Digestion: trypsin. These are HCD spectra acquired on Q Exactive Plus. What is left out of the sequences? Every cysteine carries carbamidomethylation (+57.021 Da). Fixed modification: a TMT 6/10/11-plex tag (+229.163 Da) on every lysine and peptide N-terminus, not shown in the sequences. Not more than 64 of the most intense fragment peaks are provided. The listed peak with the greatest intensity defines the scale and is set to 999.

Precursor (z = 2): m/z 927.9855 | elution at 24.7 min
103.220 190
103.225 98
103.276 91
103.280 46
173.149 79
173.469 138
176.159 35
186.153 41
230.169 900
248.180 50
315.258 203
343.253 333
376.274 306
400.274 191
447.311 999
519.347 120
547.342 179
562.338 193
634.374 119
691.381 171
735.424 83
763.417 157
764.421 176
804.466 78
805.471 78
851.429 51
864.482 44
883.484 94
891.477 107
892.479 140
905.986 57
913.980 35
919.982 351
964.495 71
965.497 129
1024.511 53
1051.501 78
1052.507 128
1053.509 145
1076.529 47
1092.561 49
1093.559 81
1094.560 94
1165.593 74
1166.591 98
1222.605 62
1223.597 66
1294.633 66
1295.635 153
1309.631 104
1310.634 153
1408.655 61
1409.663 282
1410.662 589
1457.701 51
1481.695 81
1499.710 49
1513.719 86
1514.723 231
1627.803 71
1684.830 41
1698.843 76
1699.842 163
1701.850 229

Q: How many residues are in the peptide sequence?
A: 12 residues in total.

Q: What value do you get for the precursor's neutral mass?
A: A neutral mass of 1853.956 Da follows from (m/z − 1.00728) × 2.

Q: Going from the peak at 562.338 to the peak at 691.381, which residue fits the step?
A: The peaks are 129.043 apart, matching glutamate (E) with residue mass 129.043.

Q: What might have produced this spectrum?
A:
1) LGFSEQCIEDAK	very strong, 99%

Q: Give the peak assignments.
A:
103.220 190 none
103.225 98 none
103.276 91 none
103.280 46 none
173.149 79 none
173.469 138 none
176.159 35 none
186.153 41 none
230.169 900 tag ion
248.180 50 none
315.258 203 a1
343.253 333 b1
376.274 306 y1
400.274 191 b2
447.311 999 y2
519.347 120 a3
547.342 179 b3
562.338 193 y3
634.374 119 b4
691.381 171 y4
735.424 83 a5
763.417 157 b5
764.421 176 none
804.466 78 y5
805.471 78 y5 iso1
851.429 51 none
864.482 44 none
883.484 94 none
891.477 107 b6
892.479 140 none
905.986 57 none
913.980 35 none
919.982 351 none
964.495 71 y6
965.497 129 none
1024.511 53 none
1051.501 78 b7
1052.507 128 none
1053.509 145 none
1076.529 47 none
1092.561 49 y7
1093.559 81 none
1094.560 94 none
1165.593 74 none
1166.591 98 none
1222.605 62 none
1223.597 66 none
1294.633 66 none
1295.635 153 none
1309.631 104 none
1310.634 153 none
1408.655 61 b10
1409.663 282 none
1410.662 589 none
1457.701 51 none
1481.695 81 none
1499.710 49 none
1513.719 86 none
1514.723 231 none
1627.803 71 none
1684.830 41 none
1698.843 76 none
1699.842 163 none
1701.850 229 none

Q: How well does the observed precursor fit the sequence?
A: Calculated m/z: 927.9872; error: -1.9 ppm.